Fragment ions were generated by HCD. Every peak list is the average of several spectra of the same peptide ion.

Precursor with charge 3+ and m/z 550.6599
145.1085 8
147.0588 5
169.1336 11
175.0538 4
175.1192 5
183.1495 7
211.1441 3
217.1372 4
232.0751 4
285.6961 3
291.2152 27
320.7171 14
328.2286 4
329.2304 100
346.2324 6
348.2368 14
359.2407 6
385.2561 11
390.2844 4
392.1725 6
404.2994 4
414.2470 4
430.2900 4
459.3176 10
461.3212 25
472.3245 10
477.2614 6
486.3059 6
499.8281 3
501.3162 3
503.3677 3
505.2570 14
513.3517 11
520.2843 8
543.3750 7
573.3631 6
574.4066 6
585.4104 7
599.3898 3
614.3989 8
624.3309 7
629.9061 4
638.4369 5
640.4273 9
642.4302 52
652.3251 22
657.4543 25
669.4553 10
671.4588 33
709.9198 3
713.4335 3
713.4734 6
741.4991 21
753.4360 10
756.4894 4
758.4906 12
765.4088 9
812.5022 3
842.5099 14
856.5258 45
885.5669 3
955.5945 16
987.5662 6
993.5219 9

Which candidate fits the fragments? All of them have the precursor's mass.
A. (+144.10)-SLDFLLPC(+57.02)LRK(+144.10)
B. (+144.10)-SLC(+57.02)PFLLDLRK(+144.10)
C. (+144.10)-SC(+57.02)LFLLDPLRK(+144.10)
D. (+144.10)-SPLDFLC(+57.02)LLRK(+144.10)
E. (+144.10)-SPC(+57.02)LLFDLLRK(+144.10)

Choice C ((+144.10)-SC(+57.02)LFLLDPLRK(+144.10)). Match counts for b and y ions: 2 for A, 4 for B, 13 for C, 2 for D and 2 for E.

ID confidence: firm
Interpreted peaks: 145.1085 is intact tag; 291.2152 is y1; 320.7171 is y4-NH3(2+); 329.2304 is y4(2+); 392.1725 is b2; 430.2900 is y2-NH3; 477.2614 is a3; 499.8281 is y7(2+); 505.2570 is b3; 543.3750 is y3-NH3; 573.3631 is y8(2+); 624.3309 is a4; 629.9061 is y9(2+); 640.4273 is y4-NH3; 652.3251 is b4; 657.4543 is y4; 709.9198 is y10(2+); 765.4088 is b5; 885.5669 is y6; 993.5219 is b7